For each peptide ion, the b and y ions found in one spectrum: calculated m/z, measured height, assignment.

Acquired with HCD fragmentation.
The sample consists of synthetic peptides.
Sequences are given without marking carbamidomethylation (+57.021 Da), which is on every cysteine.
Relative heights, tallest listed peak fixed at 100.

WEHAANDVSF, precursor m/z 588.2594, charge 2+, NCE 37
166.086|100 y1
253.118|52 y2
316.129|3 b2
412.670|7 b7^2
453.188|29 b3
524.225|17 b4
595.262|15 b5
709.305|9 b6
824.332|47 b7
923.401|6 b8

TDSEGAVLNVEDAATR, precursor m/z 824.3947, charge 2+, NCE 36
175.119|20 y1
217.082|45 b2
276.167|7 y2
304.114|12 b3
347.204|9 y3
418.241|75 y4
433.157|2 b4
490.178|2 b5
533.268|23 y5
561.215|10 b6
660.284|4 b7
662.310|26 y6
761.379|25 y7
875.422|63 y8
988.506|100 y9
1087.574|55 y10
1158.611|15 y11
1215.633|40 y12
1344.675|6 y13
1431.707|6 y14

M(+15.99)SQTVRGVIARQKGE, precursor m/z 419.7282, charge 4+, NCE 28
148.060|10 y1
205.082|10 y2
235.075|3 b2
333.177|1 y3
344.690|4 y6^2
371.888|22 y10^3
401.233|15 y7^2
404.911|31 y11^3
438.593|72 y12^3
450.767|1 y8^2
479.277|12 y9^2
481.279|46 y13^3
510.290|100 y14^3
557.328|1 y10^2
606.862|4 y11^2
617.337|1 y5
657.386|17 y12^2
688.374|5 y6
721.415|1 y13^2
801.458|3 y7

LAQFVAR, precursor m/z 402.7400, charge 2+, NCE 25
175.119|10 y1
185.128|33 b2
246.156|21 y2
310.679|9 y5^2
313.187|11 b3
345.224|23 y3
346.198|3 y6^2
460.255|1 b4
492.293|74 y4
620.352|100 y5
691.389|54 y6

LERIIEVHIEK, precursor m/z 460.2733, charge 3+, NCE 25
147.113|33 y1
263.653|50 y4^2
313.187|100 y5^2
377.727|17 b6^2
389.239|33 y3
495.790|67 b8^2
512.319|33 b4
526.298|50 y4
552.332|17 b9^2
616.854|67 b10^2
625.367|33 y5
633.364|50 y10^2
754.446|100 b6
853.514|33 b7

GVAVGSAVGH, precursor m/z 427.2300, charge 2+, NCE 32
156.077|91 y1
157.097|83 b2
213.098|95 y2
228.134|92 b3
312.167|31 y3
383.204|14 y4
470.236|11 y5
527.257|100 y6
626.326|26 y7
697.363|31 y8

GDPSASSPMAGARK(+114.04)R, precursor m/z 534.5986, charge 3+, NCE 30
173.056|4 b2
175.119|1 y1
428.178|2 b5
500.777|9 y8^2
544.293|13 y9^2
587.809|40 y10^2
623.328|59 y11^2
666.844|100 y12^2
715.370|30 y13^2

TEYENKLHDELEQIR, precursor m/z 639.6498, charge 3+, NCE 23
231.098|43 b2
508.246|10 b8^2
520.262|10 y8^2
545.304|5 y4
565.759|14 b9^2
630.281|10 b10^2
658.388|5 y5
697.873|14 y11^2
762.394|19 y12^2
787.431|5 y6
843.926|100 y13^2
902.458|10 y7

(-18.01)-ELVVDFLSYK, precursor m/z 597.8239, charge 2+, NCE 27
147.113|5 y1
225.123|6 b2
310.176|7 y2
324.192|43 b3
397.208|21 y3
423.260|12 b4
436.232|5 y7^2
485.766|5 y8^2
510.292|13 y4
538.287|12 b5
657.361|27 y5
685.356|5 b6
772.388|100 y6
871.456|60 y7
970.524|4 y8

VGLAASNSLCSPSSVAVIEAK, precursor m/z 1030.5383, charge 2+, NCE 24
147.113|6 y1
218.150|30 y2
270.181|16 b3
341.218|21 b4
347.193|68 y3
412.255|30 b5
460.277|78 y4
499.287|10 b6
559.345|26 y5
613.330|15 b7
630.382|47 y6
700.362|16 b8
729.451|8 y7
813.446|23 b9
816.483|7 y8
824.914|5 y16^2
860.433|13 y17^2
895.951|13 y18^2
903.515|4 y9
952.493|9 y19^2
973.477|21 b10
981.004|4 y20^2
1000.567|100 y10
1060.509|16 b11
1087.599|85 y11
1244.594|2 b13
1247.630|100 y12
1331.626|4 b14
1360.714|43 y13
1430.694|7 b15
1447.746|38 y14
1501.732|8 b16
1561.789|26 y15
1600.800|14 b17
1648.821|37 y16
1713.884|7 b18
1719.858|12 y17
1842.927|4 b19